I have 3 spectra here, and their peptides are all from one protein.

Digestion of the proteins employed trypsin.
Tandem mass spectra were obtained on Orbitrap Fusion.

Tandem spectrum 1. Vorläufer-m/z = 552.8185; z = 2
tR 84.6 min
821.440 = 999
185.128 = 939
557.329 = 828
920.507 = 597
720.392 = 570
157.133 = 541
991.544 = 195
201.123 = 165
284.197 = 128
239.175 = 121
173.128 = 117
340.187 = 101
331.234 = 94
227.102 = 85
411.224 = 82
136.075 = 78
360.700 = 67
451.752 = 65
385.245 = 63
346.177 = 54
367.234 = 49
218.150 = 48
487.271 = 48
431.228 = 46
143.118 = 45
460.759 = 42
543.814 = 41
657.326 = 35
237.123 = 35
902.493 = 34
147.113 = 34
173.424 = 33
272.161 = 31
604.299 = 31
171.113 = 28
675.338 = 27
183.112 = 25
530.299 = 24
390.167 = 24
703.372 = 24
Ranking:
1. LAVTYPEIAK	99%
Annotation: 136.075 Y immonium | 143.118 int(AV-CO) | 147.113 y_1 | 157.133 a_2 | 171.113 int(AV) | 185.128 b_2 | 201.123 y_2-NH3 | 218.150 y_2 | 227.102 int(PE) | 272.161 int(AVT) | 284.197 b_3 | 331.234 y_3 | 340.187 int(PEI) | 360.700 y_6++ | 367.234 b_4-H2O | 385.245 b_4 | 390.167 int(YPE) | 411.224 y_7++ | 451.752 y_8-H2O++ | 460.759 y_8++ | 487.271 y_9-H2O++ | 530.299 b_5-H2O | 543.814 p-H2O++ | 557.329 y_5 | 703.372 y_6-NH3 | 720.392 y_6 | 821.440 y_7 | 902.493 y_8-H2O | 920.507 y_8 | 991.544 y_9

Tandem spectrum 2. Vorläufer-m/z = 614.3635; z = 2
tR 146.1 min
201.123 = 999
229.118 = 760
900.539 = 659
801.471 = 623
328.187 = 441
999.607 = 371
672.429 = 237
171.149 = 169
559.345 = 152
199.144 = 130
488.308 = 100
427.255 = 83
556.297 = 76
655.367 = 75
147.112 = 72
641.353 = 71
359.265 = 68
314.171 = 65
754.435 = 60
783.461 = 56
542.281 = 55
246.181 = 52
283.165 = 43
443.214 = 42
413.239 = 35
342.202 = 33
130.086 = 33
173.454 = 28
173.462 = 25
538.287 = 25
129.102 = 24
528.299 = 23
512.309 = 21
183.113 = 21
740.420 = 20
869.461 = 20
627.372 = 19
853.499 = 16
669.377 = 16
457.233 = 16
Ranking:
1. DIVVEIAELVK	99%
Annotation: 129.102 y_1-H2O | 130.086 y_1-NH3 | 147.112 y_1 | 171.149 int(VV-CO) | 199.144 int(VV) | 201.123 a_2 | 229.118 b_2 | 246.181 y_2 | 314.171 int(EIA) | 328.187 b_3 | 342.202 int(VEI) | 359.265 y_3 | 413.239 int(VEIA) | 427.255 b_4 | 443.214 int(EIAE) | 488.308 y_4 | 528.299 a_5 | 538.287 b_5-H2O | 556.297 b_5 | 559.345 y_5 | 669.377 b_6 | 672.429 y_6 | 740.420 b_7 | 783.461 y_7-H2O | 801.471 y_7 | 869.461 b_8 | 900.539 y_8 | 999.607 y_9

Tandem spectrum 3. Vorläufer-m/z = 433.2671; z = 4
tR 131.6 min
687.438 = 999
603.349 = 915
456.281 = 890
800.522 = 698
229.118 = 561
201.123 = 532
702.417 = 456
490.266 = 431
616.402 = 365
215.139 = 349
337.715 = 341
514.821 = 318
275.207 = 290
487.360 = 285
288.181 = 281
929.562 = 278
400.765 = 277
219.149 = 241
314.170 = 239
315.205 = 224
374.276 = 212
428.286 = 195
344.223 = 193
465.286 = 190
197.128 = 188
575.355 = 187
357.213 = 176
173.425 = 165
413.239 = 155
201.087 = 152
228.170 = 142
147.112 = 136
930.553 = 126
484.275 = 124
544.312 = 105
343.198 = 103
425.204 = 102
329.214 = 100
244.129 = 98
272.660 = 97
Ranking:
1. FVKDIVVEIAELVKK	99%
Annotation: 147.112 y_1 | 201.087 int(AE) | 201.123 int(DI-CO) | 219.149 a_2 | 228.170 int(VK) | 229.118 int(DI) | 244.129 int(KD) | 275.207 y_2 | 314.170 int(EIA) | 343.198 b_6-NH3++ | 344.223 y_6++ | 357.213 int(KDI) | 374.276 y_3 | 400.765 y_7++ | 413.239 int(VEIA) | 456.281 y_8-H2O++ | 465.286 y_8++ | 487.360 y_4 | 490.266 b_4 | 514.821 y_9++ | 575.355 a_5 | 603.349 b_5 | 616.402 y_5 | 687.438 y_6 | 702.417 b_6 | 800.522 y_7 | 929.562 y_8

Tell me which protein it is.
Pyruvate, phosphate dikinase (ppdK, A0ABV1DDD0, Enterocloster hominis).

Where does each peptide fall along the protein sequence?
LAVTYPEIAK (364-373), FVKDIVVEIAELVKK (411-425), DIVVEIAELVK (414-424).

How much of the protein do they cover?
Coverage = 25/569 residues = 4%.